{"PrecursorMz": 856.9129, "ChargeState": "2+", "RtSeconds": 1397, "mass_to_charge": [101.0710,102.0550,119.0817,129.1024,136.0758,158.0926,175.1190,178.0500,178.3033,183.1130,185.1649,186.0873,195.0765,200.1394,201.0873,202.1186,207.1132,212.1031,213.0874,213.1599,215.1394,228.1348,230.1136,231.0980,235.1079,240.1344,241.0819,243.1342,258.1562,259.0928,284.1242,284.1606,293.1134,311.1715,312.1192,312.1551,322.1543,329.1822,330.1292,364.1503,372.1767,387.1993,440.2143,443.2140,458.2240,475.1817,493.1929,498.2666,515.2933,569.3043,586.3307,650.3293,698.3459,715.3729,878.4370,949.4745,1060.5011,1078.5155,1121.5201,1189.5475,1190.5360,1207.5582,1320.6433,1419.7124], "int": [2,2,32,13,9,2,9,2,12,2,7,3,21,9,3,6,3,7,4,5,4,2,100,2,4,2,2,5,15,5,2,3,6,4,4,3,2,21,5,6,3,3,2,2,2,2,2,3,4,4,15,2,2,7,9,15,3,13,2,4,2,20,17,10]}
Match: TQVIEEAYEAKEM(ox)R
Conf.: 90%
Modifications: oxidation on M13 | Share of listed intensity explained: 65% | Bonds covered: 5 of 13 | Precursor neutral mass: 1711.811 Da | Stretches of unproven order: T1-Q2, I4-E9, A10-E12
Ion assignments: 230.1136: b2 | 329.1822: b3 | 1207.5582: y10-CH4SO | 1320.6433: y11-CH4SO | 258.1562: y2-CH4SO | 586.3307: y5-CH4SO | 949.4745: y8-CH4SO | 1078.5155: y9-CH4SO | 1419.7124: y12-CH4SO | 175.1190: y1 | 878.4370: y7-CH4SO | 136.0758: immonium Y | 715.3729: y6-CH4SO | 212.1031: b2-H2O | 364.1503: internal-EAY | 202.1186: a2 | 330.1292: internal-EEA | 311.1715: b3-H2O | 213.0874: b2-NH3 | 515.2933: y4-CH4SO | 312.1192: internal-EEA-H2O | 387.1993: y3-CH4SO | 312.1551: b3-NH3 | 372.1767: internal-IEE | 322.1543: y2 | 650.3293: y5 | 158.0926: y1-NH3 | 493.1929: internal-EEAY | 443.2140: internal-IEEA | 458.2240: internal-EAKE | 102.0550: immonium E | 101.0710: immonium Q

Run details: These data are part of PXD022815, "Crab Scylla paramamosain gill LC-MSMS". Sample source (organism): Scylla paramamosain. Enzymatic digestion was performed using trypsin. Instrument and fragmentation method: Orbitrap Fusion Lumos, HCD.